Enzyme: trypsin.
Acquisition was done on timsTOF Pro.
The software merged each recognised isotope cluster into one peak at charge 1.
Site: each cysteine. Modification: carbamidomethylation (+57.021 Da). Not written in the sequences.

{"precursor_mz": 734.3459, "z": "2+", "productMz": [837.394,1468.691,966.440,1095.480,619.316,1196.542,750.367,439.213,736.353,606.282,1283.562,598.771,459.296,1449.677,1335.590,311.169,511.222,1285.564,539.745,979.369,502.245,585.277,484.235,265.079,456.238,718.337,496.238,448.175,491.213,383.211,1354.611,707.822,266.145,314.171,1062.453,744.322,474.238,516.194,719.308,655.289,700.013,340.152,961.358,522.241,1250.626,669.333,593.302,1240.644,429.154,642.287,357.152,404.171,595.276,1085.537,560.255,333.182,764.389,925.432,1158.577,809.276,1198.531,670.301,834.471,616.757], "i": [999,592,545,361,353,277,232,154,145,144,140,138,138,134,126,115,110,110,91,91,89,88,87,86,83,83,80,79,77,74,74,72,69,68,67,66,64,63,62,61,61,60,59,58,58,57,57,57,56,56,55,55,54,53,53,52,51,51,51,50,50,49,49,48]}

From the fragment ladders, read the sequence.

The 2+ precursor at m/z 734.3459 corresponds to a neutral mass of 1466.677 Da.

y fragments, read from the C-terminus, starting with one water and one proton (19.018):
y 459.296: +440.278 = a stretch that the mass alone does not identify
y 619.316: +160.020 = C(+57.02)
y 750.367: +131.051 = M
y 837.394: +87.027 = S
y 966.440: +129.046 = E
y 1095.480: +129.040 = E
y 1196.542: +101.062 = T
y 1283.562: +87.020 = S
y 1354.611: +71.049 = A
What is left from the last y ion to MH+: 113.07 = L/I

b ladder, starting at 1.007 for a proton, read from the N-terminus:
b 502.245: +501.238 = a stretch that the mass alone does not identify
b 718.337: +216.092 = perhaps D + T, or E + S (order unknown)

The steps fix LASTEESMC(440.278 Da), where a mass stands for residues that they leave open. Each L may be isoleucine.

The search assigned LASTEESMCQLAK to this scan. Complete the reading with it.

440.278: QLAK, 440.275 by calculation
The whole peptide comes to 1466.675 Da, against 1466.677 measured.

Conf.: very high
Fragment assignments: 837.394 [y7], 966.440 [y8], 1095.480 [y9], 619.316 [y5], 1196.542 [y10], 750.367 [y6], 1283.562 [y11], 598.771 [y10^2], 459.296 [y4], 502.245 [b5], 484.235 [b5-18], 718.337 [b7], 1354.611 [y12], 642.287 [y11^2]